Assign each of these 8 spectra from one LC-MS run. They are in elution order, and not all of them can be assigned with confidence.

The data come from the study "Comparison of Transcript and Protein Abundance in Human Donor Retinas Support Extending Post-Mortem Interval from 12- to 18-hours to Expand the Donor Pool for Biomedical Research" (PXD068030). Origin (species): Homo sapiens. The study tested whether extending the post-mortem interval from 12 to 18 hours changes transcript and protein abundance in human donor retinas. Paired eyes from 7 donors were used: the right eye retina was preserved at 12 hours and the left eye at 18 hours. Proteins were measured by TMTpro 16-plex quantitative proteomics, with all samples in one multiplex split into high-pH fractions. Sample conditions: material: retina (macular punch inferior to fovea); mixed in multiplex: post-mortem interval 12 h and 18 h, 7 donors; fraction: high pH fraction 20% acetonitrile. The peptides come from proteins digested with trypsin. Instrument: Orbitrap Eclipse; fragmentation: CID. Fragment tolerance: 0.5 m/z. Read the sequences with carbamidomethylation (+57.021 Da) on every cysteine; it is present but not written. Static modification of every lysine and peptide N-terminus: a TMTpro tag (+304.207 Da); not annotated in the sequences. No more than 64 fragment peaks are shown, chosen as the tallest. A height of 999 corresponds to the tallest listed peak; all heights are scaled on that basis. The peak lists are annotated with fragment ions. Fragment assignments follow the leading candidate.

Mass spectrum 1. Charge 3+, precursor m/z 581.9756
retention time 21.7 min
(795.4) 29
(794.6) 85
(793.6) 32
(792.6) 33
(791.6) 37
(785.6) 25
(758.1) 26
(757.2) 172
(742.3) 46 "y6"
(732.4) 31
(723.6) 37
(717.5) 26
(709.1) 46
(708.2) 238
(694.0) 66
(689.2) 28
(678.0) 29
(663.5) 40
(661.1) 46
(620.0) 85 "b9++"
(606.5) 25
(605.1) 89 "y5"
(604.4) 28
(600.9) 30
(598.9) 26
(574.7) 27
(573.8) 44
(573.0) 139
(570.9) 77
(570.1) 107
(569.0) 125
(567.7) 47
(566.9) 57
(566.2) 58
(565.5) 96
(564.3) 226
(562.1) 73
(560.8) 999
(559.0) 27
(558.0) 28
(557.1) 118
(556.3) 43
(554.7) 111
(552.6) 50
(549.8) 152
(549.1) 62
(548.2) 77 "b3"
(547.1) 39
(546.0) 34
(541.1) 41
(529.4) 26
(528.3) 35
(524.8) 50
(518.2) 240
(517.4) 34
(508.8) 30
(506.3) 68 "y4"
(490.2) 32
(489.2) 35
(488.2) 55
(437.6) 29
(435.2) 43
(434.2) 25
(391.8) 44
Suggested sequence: ATAPQTQHVSPM(+15.99)R
Confidence: low

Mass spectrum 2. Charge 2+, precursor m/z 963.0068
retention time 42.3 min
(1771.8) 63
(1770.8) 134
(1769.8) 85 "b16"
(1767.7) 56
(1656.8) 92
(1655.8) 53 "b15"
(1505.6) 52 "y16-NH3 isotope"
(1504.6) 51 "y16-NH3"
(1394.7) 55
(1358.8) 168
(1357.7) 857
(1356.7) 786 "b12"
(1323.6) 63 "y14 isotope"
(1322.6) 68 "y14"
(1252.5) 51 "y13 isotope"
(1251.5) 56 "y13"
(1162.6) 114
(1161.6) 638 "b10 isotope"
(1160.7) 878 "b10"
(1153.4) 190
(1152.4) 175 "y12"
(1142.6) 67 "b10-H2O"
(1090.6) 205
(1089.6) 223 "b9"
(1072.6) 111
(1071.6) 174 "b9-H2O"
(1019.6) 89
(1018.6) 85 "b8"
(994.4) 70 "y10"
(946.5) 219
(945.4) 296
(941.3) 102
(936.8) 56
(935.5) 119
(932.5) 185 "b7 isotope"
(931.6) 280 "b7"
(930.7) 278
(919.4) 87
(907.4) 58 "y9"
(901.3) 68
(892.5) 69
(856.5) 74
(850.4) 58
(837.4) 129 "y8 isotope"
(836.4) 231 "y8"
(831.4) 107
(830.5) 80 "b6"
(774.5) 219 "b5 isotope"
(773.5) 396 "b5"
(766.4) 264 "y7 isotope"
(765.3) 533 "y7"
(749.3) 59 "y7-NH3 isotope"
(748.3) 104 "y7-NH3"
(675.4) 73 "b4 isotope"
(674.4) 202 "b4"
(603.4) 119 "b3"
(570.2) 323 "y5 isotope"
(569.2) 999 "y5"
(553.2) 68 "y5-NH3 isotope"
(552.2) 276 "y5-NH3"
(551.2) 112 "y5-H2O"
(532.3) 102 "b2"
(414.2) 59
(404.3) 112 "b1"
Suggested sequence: VQAAVGTSAAPVPSDNH
Confidence: very high
Modified residues: only the fixed ones; Formula: C76[13C]7H134N22[15N]2O28; Theoretical neutral mass: 1923.9975 Da; Intensity explained: 70%; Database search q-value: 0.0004; From protein: Apolipoprotein E (APOE, P02649)

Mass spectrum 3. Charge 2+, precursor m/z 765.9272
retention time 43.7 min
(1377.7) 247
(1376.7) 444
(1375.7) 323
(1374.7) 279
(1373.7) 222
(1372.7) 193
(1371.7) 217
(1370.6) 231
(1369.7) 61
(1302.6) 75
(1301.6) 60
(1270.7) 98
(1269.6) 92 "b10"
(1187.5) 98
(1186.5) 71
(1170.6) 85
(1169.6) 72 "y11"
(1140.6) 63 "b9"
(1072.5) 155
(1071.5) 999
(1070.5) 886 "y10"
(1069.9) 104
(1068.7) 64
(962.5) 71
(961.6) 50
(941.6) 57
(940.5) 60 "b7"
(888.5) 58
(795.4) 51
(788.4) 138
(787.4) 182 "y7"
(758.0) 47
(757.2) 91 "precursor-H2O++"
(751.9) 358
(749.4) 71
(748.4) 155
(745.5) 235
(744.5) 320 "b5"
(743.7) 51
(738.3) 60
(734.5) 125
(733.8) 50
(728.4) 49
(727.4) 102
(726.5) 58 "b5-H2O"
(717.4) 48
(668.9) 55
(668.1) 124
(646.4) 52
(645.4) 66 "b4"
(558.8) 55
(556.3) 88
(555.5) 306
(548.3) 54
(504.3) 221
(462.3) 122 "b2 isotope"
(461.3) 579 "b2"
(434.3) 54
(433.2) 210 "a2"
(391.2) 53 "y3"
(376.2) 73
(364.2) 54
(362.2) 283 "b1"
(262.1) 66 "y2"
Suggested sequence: GVPSVPVAEESR
Confidence: very high
Modified residues: only the fixed ones; Formula: C60[13C]7H112N16[15N]2O22; Theoretical neutral mass: 1529.8374 Da; Intensity explained: 32%; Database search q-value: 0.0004; From protein: Solute carrier family 12 member 7 (SLC12A7, Q9Y666)

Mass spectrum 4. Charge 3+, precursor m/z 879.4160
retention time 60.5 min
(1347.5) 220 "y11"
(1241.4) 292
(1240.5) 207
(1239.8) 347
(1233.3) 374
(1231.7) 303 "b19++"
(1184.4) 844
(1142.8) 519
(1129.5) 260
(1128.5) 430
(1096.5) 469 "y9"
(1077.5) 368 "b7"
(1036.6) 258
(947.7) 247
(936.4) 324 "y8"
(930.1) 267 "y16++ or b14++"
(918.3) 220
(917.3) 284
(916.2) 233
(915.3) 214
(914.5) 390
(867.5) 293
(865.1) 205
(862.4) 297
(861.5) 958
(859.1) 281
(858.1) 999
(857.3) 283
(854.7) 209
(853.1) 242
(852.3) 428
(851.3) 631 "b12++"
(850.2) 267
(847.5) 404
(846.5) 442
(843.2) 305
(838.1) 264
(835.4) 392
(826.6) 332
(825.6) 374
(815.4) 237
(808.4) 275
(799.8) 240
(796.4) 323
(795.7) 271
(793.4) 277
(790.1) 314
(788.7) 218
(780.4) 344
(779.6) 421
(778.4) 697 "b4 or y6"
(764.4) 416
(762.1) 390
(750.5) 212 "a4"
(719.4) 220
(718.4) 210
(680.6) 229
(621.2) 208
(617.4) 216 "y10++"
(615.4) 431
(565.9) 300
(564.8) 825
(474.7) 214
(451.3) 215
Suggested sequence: QTEDVAEVLNHCASSNWSER
Confidence: high
Modified residues: only the fixed ones; Formula: C103[13C]7H171N31[15N]2O40S; Theoretical neutral mass: 2635.2257 Da; Intensity explained: 17%; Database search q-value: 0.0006; From protein: CLIP-associating protein 1 (CLASP1, Q7Z460)

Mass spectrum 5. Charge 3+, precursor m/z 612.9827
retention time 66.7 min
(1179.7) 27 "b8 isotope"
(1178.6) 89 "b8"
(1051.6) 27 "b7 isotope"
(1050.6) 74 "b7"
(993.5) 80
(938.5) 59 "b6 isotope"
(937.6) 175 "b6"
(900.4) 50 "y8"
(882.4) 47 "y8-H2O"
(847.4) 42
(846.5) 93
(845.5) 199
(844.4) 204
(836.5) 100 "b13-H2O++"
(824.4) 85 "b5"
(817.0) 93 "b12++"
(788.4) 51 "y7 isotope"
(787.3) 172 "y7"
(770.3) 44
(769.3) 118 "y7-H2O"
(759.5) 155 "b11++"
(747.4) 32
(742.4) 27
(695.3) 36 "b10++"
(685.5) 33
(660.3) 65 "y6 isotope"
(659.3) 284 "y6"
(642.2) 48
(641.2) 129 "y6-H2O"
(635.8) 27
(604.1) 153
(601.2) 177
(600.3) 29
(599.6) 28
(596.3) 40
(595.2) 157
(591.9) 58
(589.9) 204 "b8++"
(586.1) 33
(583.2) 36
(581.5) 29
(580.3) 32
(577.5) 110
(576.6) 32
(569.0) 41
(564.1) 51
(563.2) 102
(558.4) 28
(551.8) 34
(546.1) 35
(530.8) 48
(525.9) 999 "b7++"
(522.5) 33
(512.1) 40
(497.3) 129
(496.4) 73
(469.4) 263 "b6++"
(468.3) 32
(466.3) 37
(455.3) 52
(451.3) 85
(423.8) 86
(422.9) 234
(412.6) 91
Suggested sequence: AVEYGLIQPNQDGE
Confidence: high
Modified residues: only the fixed ones; Formula: C74[13C]7H126N18[15N]2O28; Theoretical neutral mass: 1835.9226 Da; Intensity explained: 53%; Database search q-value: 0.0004; From protein: Protein unc-45 homolog A (UNC45A, Q9H3U1)

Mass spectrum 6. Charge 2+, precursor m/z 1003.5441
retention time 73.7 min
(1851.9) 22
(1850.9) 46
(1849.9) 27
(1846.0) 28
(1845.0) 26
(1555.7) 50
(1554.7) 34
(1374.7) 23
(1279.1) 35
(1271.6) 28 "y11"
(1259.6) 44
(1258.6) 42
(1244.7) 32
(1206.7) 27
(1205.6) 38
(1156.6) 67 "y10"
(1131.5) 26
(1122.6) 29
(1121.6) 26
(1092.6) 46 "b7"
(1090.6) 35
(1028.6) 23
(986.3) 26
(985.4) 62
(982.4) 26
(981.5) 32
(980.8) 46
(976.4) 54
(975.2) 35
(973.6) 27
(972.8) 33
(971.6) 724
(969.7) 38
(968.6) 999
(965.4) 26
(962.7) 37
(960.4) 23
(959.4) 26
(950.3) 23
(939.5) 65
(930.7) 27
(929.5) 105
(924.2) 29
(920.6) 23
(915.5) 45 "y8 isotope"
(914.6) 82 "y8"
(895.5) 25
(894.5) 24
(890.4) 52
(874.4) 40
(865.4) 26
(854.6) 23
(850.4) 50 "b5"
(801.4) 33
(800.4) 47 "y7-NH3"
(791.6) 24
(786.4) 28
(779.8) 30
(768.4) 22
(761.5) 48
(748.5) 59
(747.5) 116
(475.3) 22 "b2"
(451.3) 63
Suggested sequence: AVM(+15.99)IDLEPTVVDEVR
Confidence: low

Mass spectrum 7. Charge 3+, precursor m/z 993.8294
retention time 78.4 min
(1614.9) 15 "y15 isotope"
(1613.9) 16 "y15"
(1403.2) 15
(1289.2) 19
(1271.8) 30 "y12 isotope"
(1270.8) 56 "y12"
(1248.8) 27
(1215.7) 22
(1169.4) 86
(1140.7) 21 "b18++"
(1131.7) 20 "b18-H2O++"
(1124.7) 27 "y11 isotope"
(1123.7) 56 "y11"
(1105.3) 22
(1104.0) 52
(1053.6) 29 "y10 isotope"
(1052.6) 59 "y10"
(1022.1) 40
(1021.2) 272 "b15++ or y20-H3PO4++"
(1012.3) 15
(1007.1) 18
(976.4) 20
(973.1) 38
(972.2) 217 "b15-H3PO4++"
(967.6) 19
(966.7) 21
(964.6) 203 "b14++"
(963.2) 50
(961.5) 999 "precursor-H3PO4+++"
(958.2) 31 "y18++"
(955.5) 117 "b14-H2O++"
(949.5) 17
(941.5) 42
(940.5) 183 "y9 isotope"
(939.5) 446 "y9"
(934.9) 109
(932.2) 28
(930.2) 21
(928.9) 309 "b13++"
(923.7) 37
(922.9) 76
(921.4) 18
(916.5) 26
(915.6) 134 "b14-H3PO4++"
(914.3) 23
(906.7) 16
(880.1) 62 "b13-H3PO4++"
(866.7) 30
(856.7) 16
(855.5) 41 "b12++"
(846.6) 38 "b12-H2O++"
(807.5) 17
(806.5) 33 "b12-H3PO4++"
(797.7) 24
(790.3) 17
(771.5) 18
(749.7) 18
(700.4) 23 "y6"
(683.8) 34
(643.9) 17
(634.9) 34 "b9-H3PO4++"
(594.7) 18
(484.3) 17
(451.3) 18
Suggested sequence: RRGS(+79.97)S(+79.97)GSVDETLFALPAASEPVIR
Confidence: moderate
Lower-ranked matches: RRGS(+79.97)SGS(+79.97)VDETLFALPAASEPVIR (very low); RRGSS(+79.97)GS(+79.97)VDETLFALPAASEPVIR (very low)
Localization is not certain.
From protein: Reticulon-4 (RTN4, Q9NQC3)

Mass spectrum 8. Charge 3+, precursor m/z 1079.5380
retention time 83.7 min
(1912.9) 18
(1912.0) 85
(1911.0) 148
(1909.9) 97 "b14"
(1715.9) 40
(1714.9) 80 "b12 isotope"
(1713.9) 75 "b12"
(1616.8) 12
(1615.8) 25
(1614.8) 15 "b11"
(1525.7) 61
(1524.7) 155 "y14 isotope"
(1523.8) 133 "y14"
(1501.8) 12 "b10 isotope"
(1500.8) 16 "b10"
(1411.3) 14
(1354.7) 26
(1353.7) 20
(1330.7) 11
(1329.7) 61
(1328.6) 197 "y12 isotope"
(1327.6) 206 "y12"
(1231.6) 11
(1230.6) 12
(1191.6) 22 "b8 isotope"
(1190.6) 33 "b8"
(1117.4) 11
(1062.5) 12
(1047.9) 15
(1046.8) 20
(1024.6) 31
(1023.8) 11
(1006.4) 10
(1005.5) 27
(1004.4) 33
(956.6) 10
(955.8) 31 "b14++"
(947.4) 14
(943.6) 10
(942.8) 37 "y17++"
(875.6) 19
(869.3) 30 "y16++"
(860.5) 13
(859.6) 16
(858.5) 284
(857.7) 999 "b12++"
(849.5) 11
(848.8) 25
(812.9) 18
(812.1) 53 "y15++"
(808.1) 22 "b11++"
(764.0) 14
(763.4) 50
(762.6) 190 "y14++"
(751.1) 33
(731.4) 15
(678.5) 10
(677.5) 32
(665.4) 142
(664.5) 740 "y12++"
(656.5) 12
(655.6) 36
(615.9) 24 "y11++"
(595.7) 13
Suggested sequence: LLSQEEGEYFNVPVPPEGSEANEELR
Confidence: high
Modified residues: only the fixed ones; Formula: C136[13C]7H219N33[15N]2O50; Theoretical neutral mass: 3235.5846 Da; Intensity explained: 68%; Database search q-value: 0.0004; From protein: Protein kinase C beta type (PRKCB, P05771)